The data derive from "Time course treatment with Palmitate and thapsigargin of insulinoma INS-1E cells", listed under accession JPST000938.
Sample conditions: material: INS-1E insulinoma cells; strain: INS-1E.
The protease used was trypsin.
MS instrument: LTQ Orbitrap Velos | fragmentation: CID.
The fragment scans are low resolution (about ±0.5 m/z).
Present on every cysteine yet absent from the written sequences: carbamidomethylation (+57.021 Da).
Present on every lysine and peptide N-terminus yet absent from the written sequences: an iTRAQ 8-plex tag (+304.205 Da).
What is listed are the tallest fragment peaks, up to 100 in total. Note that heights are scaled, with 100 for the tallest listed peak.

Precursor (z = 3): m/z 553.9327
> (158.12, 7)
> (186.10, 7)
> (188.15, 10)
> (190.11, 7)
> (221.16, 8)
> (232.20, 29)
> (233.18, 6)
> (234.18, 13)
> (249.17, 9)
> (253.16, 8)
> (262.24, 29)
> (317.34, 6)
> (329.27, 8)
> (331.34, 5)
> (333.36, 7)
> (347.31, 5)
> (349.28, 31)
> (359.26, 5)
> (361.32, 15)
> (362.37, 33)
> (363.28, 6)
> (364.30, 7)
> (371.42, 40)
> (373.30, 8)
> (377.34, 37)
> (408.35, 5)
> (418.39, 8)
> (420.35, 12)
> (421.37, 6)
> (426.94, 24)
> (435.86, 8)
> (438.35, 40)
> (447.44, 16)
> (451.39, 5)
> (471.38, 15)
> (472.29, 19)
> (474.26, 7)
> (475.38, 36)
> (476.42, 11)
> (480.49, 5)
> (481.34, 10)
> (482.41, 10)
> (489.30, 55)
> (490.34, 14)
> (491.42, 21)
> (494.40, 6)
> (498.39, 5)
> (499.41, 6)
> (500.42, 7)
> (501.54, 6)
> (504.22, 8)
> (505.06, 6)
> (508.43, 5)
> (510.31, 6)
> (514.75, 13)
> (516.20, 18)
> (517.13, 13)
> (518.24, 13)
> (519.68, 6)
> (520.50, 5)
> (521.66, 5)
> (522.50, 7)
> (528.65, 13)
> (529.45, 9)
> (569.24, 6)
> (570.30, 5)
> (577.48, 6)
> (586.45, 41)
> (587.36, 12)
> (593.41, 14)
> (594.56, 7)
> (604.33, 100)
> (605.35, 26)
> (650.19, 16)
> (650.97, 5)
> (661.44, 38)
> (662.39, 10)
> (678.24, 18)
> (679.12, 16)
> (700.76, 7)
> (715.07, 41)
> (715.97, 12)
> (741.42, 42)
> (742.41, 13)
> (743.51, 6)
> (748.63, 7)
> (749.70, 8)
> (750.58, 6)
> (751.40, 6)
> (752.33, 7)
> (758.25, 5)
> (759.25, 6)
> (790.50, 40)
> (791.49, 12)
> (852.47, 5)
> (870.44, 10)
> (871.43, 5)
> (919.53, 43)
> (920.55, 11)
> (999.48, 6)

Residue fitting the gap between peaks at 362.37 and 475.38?
Observed 113.01, residue mass 113.08, matched to leucine or isoleucine (L/I).

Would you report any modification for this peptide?
Nope.

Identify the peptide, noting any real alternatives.
  GIGEEEHDQEGR 0.99

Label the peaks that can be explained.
{"232.20": "y2", "361.32": "y3", "489.30": "y4", "604.33": "y5", "741.42": "y6", "371.42": "y6++", "870.44": "y7", "435.86": "y7++", "999.48": "y8", "500.42": "y8++", "593.41": "y10++", "362.37": "b1", "475.38": "b2", "661.44": "b4", "790.50": "b5", "919.53": "b6", "586.45": "b8++", "715.07": "b10++", "158.12": "y1-NH3", "472.29": "y4-NH3", "491.42": "y8-H2O++", "447.44": "a2", "650.19": "y11++ or b9++", "363.28": "b1 M+1", "476.42": "b2 M+1", "490.34": "y4 M+1", "605.35": "y5 M+1", "662.39": "b4 M+1", "742.41": "y6 M+1", "791.49": "b5 M+1", "871.43": "y7 M+1", "920.55": "b6 M+1"}

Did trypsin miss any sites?
There are none.

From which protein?
DNA repair nuclease/redox regulator APEX1 (Apex1, P43138, Rattus norvegicus), residues 144 to 155.

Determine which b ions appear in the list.
b1, b2, b4, b5, b6, b8 and b10.

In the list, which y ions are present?
y2, y3, y4, y5, y6, y7, y8 and y10.